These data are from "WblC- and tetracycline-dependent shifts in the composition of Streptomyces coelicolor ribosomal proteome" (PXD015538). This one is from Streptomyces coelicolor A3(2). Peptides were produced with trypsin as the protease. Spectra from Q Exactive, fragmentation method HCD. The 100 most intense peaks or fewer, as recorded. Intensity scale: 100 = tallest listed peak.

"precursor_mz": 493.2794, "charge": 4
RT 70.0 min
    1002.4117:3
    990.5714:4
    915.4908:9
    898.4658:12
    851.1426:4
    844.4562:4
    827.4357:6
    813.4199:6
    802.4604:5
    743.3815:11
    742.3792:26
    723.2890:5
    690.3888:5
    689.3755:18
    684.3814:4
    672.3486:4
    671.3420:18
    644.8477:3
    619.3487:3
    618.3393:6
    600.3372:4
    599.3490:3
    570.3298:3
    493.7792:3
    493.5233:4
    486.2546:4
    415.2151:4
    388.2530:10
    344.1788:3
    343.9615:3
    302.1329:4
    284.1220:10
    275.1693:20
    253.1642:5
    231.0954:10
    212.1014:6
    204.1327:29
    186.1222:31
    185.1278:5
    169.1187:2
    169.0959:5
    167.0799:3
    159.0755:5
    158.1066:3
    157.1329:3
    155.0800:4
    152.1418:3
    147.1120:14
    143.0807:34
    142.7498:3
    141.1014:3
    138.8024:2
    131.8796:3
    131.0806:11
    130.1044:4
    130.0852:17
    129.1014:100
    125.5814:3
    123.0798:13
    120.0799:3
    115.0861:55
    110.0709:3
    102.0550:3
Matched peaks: E immonium 102.0550; a2 115.0861; y1-H2O 129.1014; y1-NH3 130.0852; y1-H2O 13C 130.1044; int(AS-CO) 131.0806; b2 143.0807; y1 147.1120; int(AL-CO) 157.1329; int(AS) 159.0755; int(AL) 185.1278; a3 186.1222; y2 204.1327; int(TE) 231.0954; y3 275.1693; int(ATE-H2O) 284.1220; int(ATE) 302.1329; int(TEL) 344.1788; y4 388.2530; int(LATE) 415.2151; y6-H2O 600.3372; y6 618.3393; y7 689.3755; y8 802.4604
Likeliest peptide: AAASALRQDVGKLATELAGK [90%]
Share of listed intensity explained: 66%; Backbone bonds with an ion: 8 of 19; Protein's organism: Streptomyces coelicolor; Order not shown by the fragments: A3-K12, T15-E16